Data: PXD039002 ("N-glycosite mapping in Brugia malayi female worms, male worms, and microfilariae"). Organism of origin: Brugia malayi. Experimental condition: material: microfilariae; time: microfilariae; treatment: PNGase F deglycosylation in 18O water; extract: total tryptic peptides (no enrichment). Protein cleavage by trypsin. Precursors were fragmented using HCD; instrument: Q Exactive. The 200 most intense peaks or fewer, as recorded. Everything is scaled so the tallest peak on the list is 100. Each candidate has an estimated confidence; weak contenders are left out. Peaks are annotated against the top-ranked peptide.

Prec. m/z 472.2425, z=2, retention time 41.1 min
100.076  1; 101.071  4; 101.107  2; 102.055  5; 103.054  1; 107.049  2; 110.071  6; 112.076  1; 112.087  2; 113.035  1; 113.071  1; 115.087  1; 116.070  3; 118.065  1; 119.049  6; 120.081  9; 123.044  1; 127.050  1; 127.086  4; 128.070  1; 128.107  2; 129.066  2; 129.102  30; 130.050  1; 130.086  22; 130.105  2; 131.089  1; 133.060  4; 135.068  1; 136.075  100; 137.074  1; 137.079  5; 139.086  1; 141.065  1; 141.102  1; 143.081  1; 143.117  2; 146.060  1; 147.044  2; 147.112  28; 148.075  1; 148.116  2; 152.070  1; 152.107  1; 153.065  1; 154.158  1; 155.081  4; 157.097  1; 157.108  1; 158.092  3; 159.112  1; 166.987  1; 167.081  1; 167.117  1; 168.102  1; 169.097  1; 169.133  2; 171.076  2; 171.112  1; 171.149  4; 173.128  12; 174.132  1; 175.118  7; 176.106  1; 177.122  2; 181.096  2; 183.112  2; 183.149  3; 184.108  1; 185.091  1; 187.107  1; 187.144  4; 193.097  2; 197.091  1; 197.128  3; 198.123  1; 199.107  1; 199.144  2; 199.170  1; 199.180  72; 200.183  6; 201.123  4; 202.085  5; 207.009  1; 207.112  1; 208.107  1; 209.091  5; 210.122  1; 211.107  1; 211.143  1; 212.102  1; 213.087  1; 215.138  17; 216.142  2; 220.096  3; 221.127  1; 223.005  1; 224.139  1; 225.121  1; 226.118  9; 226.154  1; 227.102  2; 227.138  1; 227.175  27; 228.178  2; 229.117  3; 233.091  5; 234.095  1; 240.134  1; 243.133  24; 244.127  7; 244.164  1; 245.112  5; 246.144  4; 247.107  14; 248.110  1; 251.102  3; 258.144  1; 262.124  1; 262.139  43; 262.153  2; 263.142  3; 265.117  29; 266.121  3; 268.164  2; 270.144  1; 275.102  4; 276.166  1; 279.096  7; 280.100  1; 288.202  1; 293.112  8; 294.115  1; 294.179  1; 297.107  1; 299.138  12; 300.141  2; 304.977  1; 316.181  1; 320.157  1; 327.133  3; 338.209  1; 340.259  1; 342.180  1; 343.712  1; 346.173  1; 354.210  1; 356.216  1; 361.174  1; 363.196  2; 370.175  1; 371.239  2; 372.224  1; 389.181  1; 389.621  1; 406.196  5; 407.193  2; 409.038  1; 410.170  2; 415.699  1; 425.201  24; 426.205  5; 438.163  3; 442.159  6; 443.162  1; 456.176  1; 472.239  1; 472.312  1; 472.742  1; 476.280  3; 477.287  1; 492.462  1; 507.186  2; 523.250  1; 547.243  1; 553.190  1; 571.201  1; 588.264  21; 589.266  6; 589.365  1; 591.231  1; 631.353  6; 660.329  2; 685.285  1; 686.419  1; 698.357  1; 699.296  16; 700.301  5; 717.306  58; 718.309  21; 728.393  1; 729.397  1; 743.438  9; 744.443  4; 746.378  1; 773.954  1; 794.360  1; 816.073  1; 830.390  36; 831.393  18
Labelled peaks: 147.112 y1 +K, 262.139 y2 +D, 425.201 y3 +Y, 588.264 y4 +Y, 717.306 y5 +E, 830.390 y6 +L, 415.699 y6^2+, 227.175 b2 +IL, 356.216 b3 +E, 129.102 y1-18, 130.086 y1-17, 244.127 y2-18, 245.112 y2-17, 407.193 y3-18, 699.296 y5-18, 338.209 b3-18, 199.180 a2, 472.239 p^2+, 215.138 internal LE-28, 225.121 internal LE-18, 243.133 internal LE, 251.102 internal YD-28, 265.117 internal EY-28, 275.102 internal EY-18, 279.096 internal YD, 293.112 internal EY, 299.138 internal YY-28, 327.133 internal YY, 406.196 internal LEY, 438.163 internal EYY-18, 442.159 internal YYD, 456.176 internal EYY, 571.201 internal EYYD, 101.107 imm. K, 102.055 imm. E, 136.075 imm. Y, 130.105 y1-18 iso1, 131.089 y1-17 iso1, 137.079 imm. Y iso1, 148.116 y1 iso1, 200.183 a2 iso1, 216.142 internal LE-28 iso1, 228.178 b2 iso1, 263.142 y2 iso1, 266.121 internal EY-28 iso1, 280.100 internal YD iso1, 294.115 internal EY iso1, 300.141 internal YY-28 iso1, 426.205 y3 iso1, 443.162 internal YYD iso1, 472.742 p^2+ iso1, 589.266 y4 iso1, 700.301 y5-18 iso1, 718.309 y5 iso1, 831.393 y6 iso1
Leading candidate: ILEYYDK
How sure: very high
PTMs: none | Theoretical neutral mass: 942.4698 Da | Mass error: +0.6 ppm | Source protein: V-type proton ATPase subunit E (bma-vha-8, A0A1U7F175) | Location: 53-59 | Precursor neutral mass: 942.470 Da | Order not shown by the fragments: none